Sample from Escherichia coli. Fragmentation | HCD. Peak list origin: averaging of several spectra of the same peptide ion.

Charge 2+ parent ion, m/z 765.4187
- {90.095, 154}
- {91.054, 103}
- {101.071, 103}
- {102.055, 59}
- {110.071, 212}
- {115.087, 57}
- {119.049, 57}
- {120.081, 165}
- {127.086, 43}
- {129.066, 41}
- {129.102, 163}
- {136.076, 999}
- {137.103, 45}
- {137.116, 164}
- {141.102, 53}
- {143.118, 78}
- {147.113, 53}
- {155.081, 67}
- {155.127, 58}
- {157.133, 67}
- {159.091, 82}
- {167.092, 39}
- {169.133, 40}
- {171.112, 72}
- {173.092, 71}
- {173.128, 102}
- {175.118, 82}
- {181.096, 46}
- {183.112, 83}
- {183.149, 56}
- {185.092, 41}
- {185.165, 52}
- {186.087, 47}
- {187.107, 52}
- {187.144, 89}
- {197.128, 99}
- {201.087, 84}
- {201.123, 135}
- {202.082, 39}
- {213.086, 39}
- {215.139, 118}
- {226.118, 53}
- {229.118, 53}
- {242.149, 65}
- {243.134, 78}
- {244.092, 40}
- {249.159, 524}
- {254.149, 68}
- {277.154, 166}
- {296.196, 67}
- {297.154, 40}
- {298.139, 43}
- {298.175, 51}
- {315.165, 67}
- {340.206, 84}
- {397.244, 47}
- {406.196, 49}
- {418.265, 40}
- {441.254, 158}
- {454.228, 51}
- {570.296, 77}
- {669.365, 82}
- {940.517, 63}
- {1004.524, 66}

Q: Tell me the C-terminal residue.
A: That is lysine (K).

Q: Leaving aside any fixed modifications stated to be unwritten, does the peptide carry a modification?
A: Yes, the peptide bears a heavy SILAC label on K14.

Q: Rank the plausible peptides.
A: YIEALSAIVETGQK(+8.01) (confident)

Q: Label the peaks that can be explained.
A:
101.071,immonium Q
102.055,immonium E
136.076,immonium Y
137.116,y1-H2O
155.127,y1
249.159,a2
277.154,b2
340.206,y3
406.196,b3
441.254,y4
570.296,y5
669.365,y6
940.517,y9

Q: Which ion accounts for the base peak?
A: It is immonium Y at m/z 136.076: the immonium ion of tyrosine.

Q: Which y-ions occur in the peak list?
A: y1, y3, y4, y5, y6 and y9.

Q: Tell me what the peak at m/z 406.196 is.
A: The peak at m/z 406.196 is the ion b3, which here means the first 3 residues (YIE), charge 1+.

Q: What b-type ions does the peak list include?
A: b2 and b3.